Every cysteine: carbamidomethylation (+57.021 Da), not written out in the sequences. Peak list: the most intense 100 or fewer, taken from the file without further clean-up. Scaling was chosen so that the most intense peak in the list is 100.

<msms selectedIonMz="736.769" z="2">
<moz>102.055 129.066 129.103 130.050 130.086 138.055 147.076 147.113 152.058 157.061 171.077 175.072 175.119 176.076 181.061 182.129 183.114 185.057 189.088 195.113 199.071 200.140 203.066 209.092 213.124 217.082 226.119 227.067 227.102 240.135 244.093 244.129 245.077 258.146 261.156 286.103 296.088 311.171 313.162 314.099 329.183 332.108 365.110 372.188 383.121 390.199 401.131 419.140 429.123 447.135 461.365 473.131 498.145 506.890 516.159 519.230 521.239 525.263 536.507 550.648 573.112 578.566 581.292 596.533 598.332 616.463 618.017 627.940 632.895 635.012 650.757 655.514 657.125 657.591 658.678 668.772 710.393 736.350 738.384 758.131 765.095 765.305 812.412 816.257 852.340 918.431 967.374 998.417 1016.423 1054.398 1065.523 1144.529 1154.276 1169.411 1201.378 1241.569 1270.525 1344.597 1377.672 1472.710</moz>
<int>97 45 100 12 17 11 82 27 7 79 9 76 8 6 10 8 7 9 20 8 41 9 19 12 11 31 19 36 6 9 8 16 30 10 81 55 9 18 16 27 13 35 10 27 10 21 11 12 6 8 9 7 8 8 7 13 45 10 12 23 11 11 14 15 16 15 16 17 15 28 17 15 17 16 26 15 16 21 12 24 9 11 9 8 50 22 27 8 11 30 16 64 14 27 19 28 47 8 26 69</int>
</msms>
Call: SSEDSDSEDMENK
Confidence in the match: 99%
Not ruled out: nothing close
Explained intensity: 42%; Cleavages seen: 9 of 12; Observed mass: 1471.523 Da
Explained peaks: 147.11: y1, 261.16: y2, 390.20: y3, 521.24: y4, 765.31: y6, 852.34: y7, 967.37: y8, 1054.40: y9, 175.07: b2, 419.14: b4, 129.10: y1-H2O, 130.09: y1-NH3, 244.13: y2-NH3, 372.19: y3-H2O, 157.06: b2-H2O, 286.10: b3-H2O, 401.13: b4-H2O, 147.08: a2, 314.10: SED-H2O internal, 332.11: SED internal, 447.14: EDSD internal, 102.06: imm E, 176.08: b2 13C

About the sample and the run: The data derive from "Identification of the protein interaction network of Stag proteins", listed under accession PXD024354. The sample was prepared from Homo sapiens. The study maps chromatin-bound STAG1 (SA1) interaction partners in HCT116 cells with and without acute auxin-induced RAD21 (cohesin) degradation. SA1 immunoprecipitations from untreated, auxin-treated, control siRNA and SA1 siRNA cells, plus IgG mock pulldowns, were compared by label-free quantification in three biological replicates. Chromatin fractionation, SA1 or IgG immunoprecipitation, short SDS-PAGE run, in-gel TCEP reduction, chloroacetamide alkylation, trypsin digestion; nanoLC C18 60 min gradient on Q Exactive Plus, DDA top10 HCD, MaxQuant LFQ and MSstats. Sample details: strain: HCT116 RAD21-mAID-mClover OsTIR1; material: chromatin-bound protein immunoprecipitate. Digest: trypsin. Multiply charged fragments may be listed at their singly charged m/z, since the data were charge-deconvoluted.